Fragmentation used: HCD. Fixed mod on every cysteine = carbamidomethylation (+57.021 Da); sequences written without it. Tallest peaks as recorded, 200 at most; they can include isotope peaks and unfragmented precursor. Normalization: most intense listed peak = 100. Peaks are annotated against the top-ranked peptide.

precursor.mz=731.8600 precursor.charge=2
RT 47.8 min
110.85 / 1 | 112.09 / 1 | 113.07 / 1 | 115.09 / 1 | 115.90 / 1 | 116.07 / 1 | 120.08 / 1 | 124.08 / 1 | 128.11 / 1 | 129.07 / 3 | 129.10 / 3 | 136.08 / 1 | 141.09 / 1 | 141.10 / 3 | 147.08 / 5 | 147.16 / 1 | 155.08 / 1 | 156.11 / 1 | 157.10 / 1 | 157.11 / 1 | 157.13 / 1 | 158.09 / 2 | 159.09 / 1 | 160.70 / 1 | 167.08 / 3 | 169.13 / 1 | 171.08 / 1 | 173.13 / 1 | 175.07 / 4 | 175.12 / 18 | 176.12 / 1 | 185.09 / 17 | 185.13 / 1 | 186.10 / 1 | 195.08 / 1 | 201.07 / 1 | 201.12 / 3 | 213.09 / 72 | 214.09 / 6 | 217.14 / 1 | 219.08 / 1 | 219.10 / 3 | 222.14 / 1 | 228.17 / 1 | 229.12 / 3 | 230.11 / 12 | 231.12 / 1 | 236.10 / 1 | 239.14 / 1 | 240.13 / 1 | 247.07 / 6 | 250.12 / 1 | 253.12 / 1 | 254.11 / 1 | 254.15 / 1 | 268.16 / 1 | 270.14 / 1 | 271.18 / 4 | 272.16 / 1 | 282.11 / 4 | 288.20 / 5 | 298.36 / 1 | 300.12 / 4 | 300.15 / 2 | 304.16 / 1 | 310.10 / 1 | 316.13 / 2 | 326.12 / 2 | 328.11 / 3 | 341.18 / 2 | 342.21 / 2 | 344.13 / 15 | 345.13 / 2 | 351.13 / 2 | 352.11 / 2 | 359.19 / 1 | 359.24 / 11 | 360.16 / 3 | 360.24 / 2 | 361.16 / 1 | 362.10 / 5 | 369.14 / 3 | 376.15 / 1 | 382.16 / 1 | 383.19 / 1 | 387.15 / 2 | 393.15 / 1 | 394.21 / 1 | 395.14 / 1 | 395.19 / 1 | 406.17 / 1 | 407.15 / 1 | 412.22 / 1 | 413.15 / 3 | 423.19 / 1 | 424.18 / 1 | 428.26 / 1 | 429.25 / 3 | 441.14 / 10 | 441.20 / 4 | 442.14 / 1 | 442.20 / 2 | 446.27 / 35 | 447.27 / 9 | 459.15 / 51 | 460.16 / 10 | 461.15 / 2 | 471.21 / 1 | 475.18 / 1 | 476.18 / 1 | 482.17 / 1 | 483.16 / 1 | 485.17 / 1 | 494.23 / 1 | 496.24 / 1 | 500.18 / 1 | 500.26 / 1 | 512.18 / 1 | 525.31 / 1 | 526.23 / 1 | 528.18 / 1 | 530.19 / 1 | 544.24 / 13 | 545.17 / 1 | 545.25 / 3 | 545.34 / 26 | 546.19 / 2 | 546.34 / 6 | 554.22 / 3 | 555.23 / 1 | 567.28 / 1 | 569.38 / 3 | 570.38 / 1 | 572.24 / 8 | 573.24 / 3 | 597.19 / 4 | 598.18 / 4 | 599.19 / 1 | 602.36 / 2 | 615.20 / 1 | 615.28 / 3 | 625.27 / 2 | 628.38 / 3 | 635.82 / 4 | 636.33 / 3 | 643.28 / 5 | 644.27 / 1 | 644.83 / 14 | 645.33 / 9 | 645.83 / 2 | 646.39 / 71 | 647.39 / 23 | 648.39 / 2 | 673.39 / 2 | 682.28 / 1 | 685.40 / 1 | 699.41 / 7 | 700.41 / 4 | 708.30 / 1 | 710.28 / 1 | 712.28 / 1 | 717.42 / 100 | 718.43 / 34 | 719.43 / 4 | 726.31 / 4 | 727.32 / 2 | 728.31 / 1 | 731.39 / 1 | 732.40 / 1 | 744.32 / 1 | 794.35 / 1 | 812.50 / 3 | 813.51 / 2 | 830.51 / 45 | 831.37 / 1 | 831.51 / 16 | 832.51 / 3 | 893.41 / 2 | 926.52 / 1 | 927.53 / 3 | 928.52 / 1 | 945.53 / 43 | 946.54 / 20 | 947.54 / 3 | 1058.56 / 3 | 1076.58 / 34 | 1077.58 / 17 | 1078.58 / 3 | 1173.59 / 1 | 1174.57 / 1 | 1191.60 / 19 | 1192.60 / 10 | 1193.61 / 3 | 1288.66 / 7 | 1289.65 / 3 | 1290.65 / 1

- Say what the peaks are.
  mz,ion
112.09,immonium R-NH3
147.08,a2
157.10,internal SP-CO
157.11,y1-H2O
157.13,internal LA-CO
158.09,y1-NH3
167.08,internal SP-H2O
173.13,internal TV-CO
175.07,b2
175.12,y1
176.12,y1 13C
185.09,internal SP
185.13,internal LA
186.10,internal SP 13C
201.12,internal TV
213.09,internal PD
214.09,internal PD 13C
219.08,internal DM-CO
229.12,internal DL
247.07,internal DM
254.11,b3-H2O
254.15,internal ATV-H2O
271.18,y2-NH3
272.16,internal ATV
282.11,internal SPD-H2O
288.20,y2
300.12,internal SPD
300.15,internal DLA
342.21,y3-NH3
344.13,internal PDM
345.13,internal PDM 13C
359.19,internal ATVS
359.24,y3
360.16,internal MDL
360.24,y3 13C
362.10,internal DMD
369.14,b4-H2O
387.15,b4
428.26,y4-H2O
429.25,y4-NH3
446.27,y4
447.27,y4 13C
459.15,internal PDMD
460.16,internal PDMD 13C
475.18,internal DMDL
500.18,b5-H2O
545.34,y5
546.34,y5 13C
572.24,internal PDMDL
573.24,internal PDMDL 13C
628.38,y6-H2O
635.82,y12-H2O 2+
643.28,internal PDMDLA
644.27,internal PDMDLA 13C
644.83,y12 2+
645.33,y12 2+ 13C
645.83,y12 2+ 13C2
646.39,y6
647.39,y6 13C
648.39,y6 13C2
699.41,y7-H2O
700.41,y7-H2O 13C
717.42,y7
718.43,y7 13C
719.43,y7 13C2
812.50,y8-H2O
830.51,y8
831.51,y8 13C
832.51,y8 13C2
927.53,y9-H2O
928.52,y9-H2O 13C
945.53,y9
946.54,y9 13C
947.54,y9 13C2
1058.56,y10-H2O
1076.58,y10
1077.58,y10 13C
1078.58,y10 13C2
1173.59,y11-H2O
1174.57,y11-NH3
1191.60,y11
1192.60,y11 13C
1193.61,y11 13C2
1288.66,y12
1289.65,y12 13C
1290.65,y12 13C2

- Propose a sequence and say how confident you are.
  SSPDMDLATVSALR
Conf.: secure, 99%
Close rivals: nothing close

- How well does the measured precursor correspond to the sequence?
  The error is -5.4 ppm, given a calculated m/z of 731.8639.